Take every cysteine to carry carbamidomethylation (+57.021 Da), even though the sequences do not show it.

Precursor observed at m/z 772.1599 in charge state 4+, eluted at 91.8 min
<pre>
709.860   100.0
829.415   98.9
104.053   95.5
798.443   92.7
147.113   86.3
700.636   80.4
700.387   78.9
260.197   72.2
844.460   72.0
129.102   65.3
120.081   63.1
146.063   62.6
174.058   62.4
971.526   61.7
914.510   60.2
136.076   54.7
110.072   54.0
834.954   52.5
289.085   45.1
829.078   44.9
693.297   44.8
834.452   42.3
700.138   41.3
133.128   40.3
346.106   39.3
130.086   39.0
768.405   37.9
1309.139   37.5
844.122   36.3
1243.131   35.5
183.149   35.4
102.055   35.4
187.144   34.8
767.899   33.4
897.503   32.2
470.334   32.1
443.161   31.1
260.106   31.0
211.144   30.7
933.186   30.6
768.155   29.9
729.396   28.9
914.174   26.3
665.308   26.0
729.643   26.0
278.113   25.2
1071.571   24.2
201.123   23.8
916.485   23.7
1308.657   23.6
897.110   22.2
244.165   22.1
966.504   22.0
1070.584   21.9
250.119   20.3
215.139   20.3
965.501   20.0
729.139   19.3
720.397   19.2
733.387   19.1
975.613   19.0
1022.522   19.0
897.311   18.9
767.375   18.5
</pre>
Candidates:
* [Carbamyl]-MNGPLHPRPLVALLDGRDCTVEMPILK, high
Mods: carbamylation on the N-terminus | Elemental formula: C134H225N39O38S3 | Calculated mass: 3084.6035 Da | Explained intensity: 61%
Fragment annotation:
  709.860 y12(2+)
  829.415 b22(3+) 13C
  104.053 Imm-M
  798.443 y21(3+)
  147.113 y1
  700.636 y25(4+) 13C2
  700.387 y25(4+) 13C
  260.197 y2
  844.460 y22(3+) 13C
  129.102 y1-H2O
  914.510 y24(3+) 13C
  110.072 Imm-H
  834.954 b15(2+) 13C
  829.078 b22(3+)
  834.452 b15(2+)
  700.138 y25(4+)
  130.086 y1-NH3
  768.405 prec-NH3(4+) 13C2
  844.122 y22(3+)
  1243.131 b22(2+)
  102.055 Imm-E
  187.144 y3(2+)
  767.899 prec-NH3(4+)
  470.334 y4
  933.186 y25(3+)
  768.155 prec-NH3(4+) 13C
  914.174 y24(3+)
  1308.657 b23(2+)
  1070.584 y19(2+)
  965.501 y17(2+)
  720.397 b13(2+)
  767.375 y13(2+)

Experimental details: The analysed material came from Homo sapiens. The sample: extract: whole proteome; method: triplex SILAC (light/medium/heavy), basic reversed-phase fractionation, Q Exactive; silac mix: light DMSO, medium lenalidomide 1 uM, heavy lenalidomide 10 uM; fraction: 02. Precursor fragmentation: HCD.